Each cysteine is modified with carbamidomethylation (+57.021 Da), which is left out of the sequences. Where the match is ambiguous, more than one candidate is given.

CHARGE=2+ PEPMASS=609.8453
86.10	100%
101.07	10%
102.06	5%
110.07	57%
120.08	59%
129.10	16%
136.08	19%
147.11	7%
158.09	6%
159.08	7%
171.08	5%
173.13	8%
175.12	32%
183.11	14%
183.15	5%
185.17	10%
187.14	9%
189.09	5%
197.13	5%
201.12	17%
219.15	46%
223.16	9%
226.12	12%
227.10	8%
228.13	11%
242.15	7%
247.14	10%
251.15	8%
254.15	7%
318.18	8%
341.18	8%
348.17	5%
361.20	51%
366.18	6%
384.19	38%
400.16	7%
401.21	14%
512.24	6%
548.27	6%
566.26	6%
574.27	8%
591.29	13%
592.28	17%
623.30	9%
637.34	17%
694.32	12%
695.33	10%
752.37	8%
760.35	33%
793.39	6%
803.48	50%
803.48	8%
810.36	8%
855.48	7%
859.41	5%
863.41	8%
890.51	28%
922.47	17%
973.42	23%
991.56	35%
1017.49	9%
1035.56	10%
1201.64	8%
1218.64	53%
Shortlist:
1. GAVTSPTFVIAR - 0.90
Elemental formula: C55H91N15O16
Monoisotopic mass: 1217.6768 Da
Mass error: -0.6 ppm
Backbone bonds with an ion: 4 of 11
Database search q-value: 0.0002
Source protein: tRNA threonylcarbamoyladenosine biosynthesis protein TsaE (tsaE, A0ABY3Z487)
Residues: 60-71
Protein's organism: Streptomyces rimosus
Order not fixed by the main ion series: G1-V3, P6-A11
Interpreted peaks: y1 175.12; y7 803.48; y8 890.51; y9 991.56; b3 228.13; y1-NH3 158.09; a2 101.07; imm. L/I 86.10; imm. F 120.08

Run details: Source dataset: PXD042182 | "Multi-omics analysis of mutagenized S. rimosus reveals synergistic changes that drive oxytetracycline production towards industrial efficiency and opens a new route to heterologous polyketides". The analysed material came from Streptomyces rimosus subsp. rimosus. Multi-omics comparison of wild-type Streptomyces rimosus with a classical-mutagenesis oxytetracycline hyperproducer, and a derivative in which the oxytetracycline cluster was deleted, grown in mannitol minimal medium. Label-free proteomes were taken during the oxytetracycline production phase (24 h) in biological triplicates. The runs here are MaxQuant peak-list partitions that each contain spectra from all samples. Experimental condition: material: cells. The peptides come from proteins digested with trypsin. MS/MS acquired on Q Exactive HF. Fragment m/z values are singly charged equivalents where a charge could be assigned, and as recorded otherwise.